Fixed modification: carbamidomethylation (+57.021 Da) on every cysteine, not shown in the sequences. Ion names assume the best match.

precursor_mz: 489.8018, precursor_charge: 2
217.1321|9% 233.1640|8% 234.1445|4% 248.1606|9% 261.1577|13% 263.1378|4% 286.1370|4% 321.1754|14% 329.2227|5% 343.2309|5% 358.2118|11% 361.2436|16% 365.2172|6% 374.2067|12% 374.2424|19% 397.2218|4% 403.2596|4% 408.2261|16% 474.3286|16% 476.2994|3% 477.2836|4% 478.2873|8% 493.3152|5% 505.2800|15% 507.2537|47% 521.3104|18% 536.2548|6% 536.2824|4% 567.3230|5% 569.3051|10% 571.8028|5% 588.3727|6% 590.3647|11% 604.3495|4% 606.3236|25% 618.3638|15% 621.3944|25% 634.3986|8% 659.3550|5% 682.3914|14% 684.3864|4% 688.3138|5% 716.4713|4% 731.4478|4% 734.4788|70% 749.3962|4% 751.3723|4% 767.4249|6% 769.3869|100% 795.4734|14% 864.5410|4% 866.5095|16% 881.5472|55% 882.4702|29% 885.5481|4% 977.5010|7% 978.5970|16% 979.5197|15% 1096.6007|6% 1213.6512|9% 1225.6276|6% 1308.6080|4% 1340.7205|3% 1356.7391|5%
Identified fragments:
- y2 +TK, 248.16
- y3 +L, 361.24
- y4 +L, 474.33
- y5 +F, 621.39
- y6 +L, 734.48
- y7 +F, 881.55
- b3 +PFL, 358.21
- b4 +F, 505.28
- b5 +L, 618.36
- b6 +L, 731.45
- y3-H2O, 343.23
- y6-H2O, 716.47
- a2, 217.13
- a4, 477.28
- a5, 590.36
- parent, 978.60
- internal-LFL, 374.24
- internal-FLF, 408.23
- internal-FLFL, 521.31
Putative IDs:
1. PFLFLLTK	almost certain
Theoretical neutral mass: 977.5950 Da
Precursor error: -6.1 ppm
Share of listed intensity explained: 41%
Bond coverage: 6 of 7
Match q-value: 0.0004
Protein match: Serine/threonine-protein kinase ATR (Atr, Q9JKK8)
Taxon: Mus musculus
Stretches of unproven order: T7-K8

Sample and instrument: Biological source: Mus musculus. Sample details: treatment: proximity-dependent biotinylation of Lima1 interactors; extract: anti-biotin antibody enrichment of biotinylated peptides. The peptides come from proteins digested with trypsin. Spectra from timsTOF Pro. These are deconvoluted peaks, so an ion of higher charge, the precursor included, can appear at its 1+ m/z.